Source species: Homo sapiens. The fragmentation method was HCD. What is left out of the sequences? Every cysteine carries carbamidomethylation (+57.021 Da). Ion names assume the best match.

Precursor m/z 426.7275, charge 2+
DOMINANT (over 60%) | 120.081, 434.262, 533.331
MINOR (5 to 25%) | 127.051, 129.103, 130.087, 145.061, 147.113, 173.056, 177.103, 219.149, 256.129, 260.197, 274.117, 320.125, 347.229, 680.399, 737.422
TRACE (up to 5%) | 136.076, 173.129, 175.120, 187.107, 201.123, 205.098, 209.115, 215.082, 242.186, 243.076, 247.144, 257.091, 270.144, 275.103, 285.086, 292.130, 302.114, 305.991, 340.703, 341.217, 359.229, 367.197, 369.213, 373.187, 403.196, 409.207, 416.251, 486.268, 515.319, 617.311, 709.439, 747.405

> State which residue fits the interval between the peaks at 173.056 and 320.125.
The spacing of 147.069 matches phenylalanine (F), whose residue mass is 147.068.

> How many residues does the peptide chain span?
It contains 8 residues.

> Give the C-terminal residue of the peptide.
Lysine, i.e. K.

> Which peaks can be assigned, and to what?
immonium F = 120.081 | y_5 = 533.331 | y_4 = 434.262 | y_6 = 680.399 | b_3 = 320.125 | y_3 = 347.229 | y_1 = 147.113 | b_2 = 173.056 | a_2 = 145.061 | int FV-CO = 219.149 | y_2 = 260.197 | int GF-CO = 177.103 | y_1-H2O = 129.103 | y_1-NH3 = 130.087 | y_7 = 737.422 | int FV = 247.144 | y_6^2 = 340.703 | y_7^2 = 369.213 | y_4-H2O = 416.251 | y_5-H2O = 515.319 | int GF = 205.098 | int VS = 187.107 | y_2-H2O = 242.186 | b_3-H2O = 302.114 | a_3 = 292.130 | int SL-CO = 173.129 | int SL = 201.123

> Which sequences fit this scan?
DGFVSSLK
Est. probability: 99%

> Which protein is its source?
Decapping and exoribonuclease protein (DXO, O77932), residues 297 to 304.

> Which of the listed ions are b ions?
b2 and b3.

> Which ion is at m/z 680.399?
The peak at m/z 680.399 belongs to y_6, i.e. the last 6 residues (FVSSLK), charge 1+.